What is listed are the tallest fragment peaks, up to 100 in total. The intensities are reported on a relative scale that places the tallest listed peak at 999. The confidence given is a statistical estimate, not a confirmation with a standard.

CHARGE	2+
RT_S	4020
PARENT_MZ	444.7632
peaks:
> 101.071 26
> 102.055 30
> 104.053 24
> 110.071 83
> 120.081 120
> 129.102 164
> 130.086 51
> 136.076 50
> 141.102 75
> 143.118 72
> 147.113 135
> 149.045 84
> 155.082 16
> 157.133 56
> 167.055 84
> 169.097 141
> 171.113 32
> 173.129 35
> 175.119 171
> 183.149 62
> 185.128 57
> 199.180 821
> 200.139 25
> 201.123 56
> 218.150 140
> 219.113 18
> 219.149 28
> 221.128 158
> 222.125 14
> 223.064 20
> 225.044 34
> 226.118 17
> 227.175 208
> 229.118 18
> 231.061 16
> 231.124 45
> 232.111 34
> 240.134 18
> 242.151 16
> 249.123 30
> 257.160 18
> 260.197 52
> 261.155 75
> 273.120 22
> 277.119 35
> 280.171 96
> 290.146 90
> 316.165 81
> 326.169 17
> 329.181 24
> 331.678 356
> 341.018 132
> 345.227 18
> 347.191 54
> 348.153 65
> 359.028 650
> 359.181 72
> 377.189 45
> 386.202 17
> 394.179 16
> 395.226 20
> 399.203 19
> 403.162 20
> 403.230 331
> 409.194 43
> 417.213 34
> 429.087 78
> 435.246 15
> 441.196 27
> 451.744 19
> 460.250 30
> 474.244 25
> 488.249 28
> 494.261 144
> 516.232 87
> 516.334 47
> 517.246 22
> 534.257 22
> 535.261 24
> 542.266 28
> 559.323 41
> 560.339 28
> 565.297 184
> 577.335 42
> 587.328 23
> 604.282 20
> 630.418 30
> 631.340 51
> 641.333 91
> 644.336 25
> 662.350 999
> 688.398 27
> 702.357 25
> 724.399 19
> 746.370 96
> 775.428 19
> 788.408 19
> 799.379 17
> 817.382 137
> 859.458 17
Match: IIPAFEAK [confident, 99%]
Intensity explained: 49%; Neutral mass: 887.512 Da; Stretches of unproven order: none
Peak identities: imm. E (102.055), imm. F (120.081), y1-18 (129.102), y1-17 (130.086), PA-28 internal (141.102), y1 (147.113), PA internal (169.097), a2 (199.180), y2-18 (200.139), y2-17 (201.123), y2 (218.150), AF internal (219.113), b2 (227.175), FE-28 internal (249.123), FE internal (277.119), PAF internal (316.165), y3-18 (329.181), y6^2 (331.678), y3 (347.191), AFE internal (348.153), y4 (494.261), y5 (565.297), y6-18 (644.336), y6 (662.350), b7-18 (724.399), y7 (775.428)

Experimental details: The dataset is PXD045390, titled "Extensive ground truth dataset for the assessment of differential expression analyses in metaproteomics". Protease for the digest: trypsin. Mass spectrometer: Orbitrap Exploris 480. Fragmentation method: HCD.